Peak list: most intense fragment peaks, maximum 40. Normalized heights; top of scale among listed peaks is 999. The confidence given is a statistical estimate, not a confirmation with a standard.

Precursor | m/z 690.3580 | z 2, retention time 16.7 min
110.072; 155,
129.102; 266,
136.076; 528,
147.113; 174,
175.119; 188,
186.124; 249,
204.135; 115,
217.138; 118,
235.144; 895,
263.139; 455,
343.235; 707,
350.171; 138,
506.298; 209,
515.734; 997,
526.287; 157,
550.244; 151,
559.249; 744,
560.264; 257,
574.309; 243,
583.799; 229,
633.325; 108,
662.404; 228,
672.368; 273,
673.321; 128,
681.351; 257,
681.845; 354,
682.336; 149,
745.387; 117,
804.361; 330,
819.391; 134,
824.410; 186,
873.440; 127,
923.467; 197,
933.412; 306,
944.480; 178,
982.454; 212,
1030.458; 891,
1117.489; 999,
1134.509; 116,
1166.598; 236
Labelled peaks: 129.102 -> y1-H2O, 147.113 -> y1, 186.124 -> a2, 204.135 -> y2, 526.287 -> y9++, 550.244 -> y5-NH3, 583.799 -> y10++, 633.325 -> y11++, 681.351 -> parent-H2O++, 681.845 -> parent-NH3++, 824.410 -> y7, 923.467 -> y8, 944.480 -> b8, 1166.598 -> y10
ID: NVDKVKEMMTGK 99%
Mods: none | Formula: C57H102N16O19S2 | Mass error: +4.8 ppm | Share of listed intensity explained: 23% | Organism: Cellulophaga lytica | Order taken from the database: K6-M8, M9-T10

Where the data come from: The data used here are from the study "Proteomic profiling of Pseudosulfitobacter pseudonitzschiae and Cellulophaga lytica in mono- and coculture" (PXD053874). The study covers Cellulophaga lytica and Pseudosulfitobacter pseudonitzschiae. The protein sample was treated with trypsin for digestion. MS2 spectra: HCD, acquired on Orbitrap Exploris 480.